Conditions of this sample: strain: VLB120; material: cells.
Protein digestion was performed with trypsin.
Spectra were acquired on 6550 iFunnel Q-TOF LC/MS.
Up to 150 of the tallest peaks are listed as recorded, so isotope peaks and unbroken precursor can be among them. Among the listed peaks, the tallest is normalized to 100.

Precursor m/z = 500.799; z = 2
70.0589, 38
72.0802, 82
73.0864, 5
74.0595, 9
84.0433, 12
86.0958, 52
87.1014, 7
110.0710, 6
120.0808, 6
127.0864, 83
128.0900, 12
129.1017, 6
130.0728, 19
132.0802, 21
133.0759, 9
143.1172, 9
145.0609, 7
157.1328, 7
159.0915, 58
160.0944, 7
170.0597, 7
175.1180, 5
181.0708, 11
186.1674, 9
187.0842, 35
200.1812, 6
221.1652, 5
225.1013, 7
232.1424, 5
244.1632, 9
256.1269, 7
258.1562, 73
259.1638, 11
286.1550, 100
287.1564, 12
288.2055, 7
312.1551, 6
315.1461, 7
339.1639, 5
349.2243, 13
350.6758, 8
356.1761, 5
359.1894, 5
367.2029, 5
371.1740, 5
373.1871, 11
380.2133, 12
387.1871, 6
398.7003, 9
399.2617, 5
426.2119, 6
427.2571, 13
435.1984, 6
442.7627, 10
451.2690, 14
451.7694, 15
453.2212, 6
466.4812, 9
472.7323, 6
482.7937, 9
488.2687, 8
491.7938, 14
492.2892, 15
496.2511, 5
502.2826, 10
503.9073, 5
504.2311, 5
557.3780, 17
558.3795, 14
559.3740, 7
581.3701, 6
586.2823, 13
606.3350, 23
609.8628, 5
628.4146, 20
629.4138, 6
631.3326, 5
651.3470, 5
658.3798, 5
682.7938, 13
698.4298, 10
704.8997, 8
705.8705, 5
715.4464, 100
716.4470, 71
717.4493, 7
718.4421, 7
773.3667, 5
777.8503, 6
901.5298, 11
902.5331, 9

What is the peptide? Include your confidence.
VWSAGLVIR
Assignment confidence: 99%

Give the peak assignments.
| m/z | ion |
|---|---|
| 175.12 | y1 |
| 288.21 | y2 |
| 557.38 | y5 |
| 628.41 | y6 |
| 715.45 | y7 |
| 901.53 | y8 |
| 451.27 | y8²⁺ |
| 286.16 | b2 |
| 373.19 | b3 |
| 349.22 | y7-H2O²⁺ |
| 426.21 | b4-H2O |
| 491.79 | p-H2O²⁺ |
| 492.29 | p-NH3²⁺ |
| 72.08 | V immonium |
| 86.10 | L/I immonium |
| 159.09 | W immonium |
| 160.09 | W immonium 13C |
| 287.16 | b2 13C |
| 451.77 | y8²⁺ 13C |
| 629.41 | y6 13C |
| 716.45 | y7 13C |
| 717.45 | y7 13C2 |
| 902.53 | y8 13C |

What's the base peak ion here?
The identity of the m/z 286.1550 peak is b2: the first 2 residues (VW), charge 1+.

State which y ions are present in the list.
y1, y2, y5, y6, y7 and y8.

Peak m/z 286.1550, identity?
The ion at m/z 286.1550 is b2, corresponding to the first 2 residues (VW), charge 1+.